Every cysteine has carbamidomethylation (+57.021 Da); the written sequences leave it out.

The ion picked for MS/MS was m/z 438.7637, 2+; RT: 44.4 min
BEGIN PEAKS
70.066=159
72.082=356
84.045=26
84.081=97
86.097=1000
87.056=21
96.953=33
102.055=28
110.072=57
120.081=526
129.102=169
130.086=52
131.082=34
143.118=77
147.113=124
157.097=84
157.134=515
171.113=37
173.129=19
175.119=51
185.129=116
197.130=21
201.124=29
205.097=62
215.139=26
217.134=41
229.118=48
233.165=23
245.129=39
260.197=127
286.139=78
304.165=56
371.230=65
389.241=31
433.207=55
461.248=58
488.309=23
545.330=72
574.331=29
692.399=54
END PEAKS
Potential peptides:
1) ALFGVELK (99%)
Modifications: none | Molecular formula: C42H69N9O11 | Precursor mass error: +1.4 ppm | Share of listed intensity explained: 84% | Bond coverage: 6 of 7 | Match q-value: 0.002 | Precursor neutral mass: 875.513 Da
Fragment ions: 147.113: y1, 260.197: y2, 389.241: y3, 488.309: y4, 545.330: y5, 692.399: y6, 185.129: b2, 129.102: y1-18, 130.086: y1-17, 371.230: y3-18, 157.134: a2, 157.097: int GV, 201.124: int VE-28, 205.097: int FG, 229.118: int VE, 286.139: int GVE, 304.165: int FGV, 433.207: int FGVE, 72.082: imm V, 84.045: imm E-18, 84.081: imm K-17, 86.097: imm L/I, 102.055: imm E, 120.081: imm F

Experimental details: For digestion, trypsin was used. Frag. method: HCD.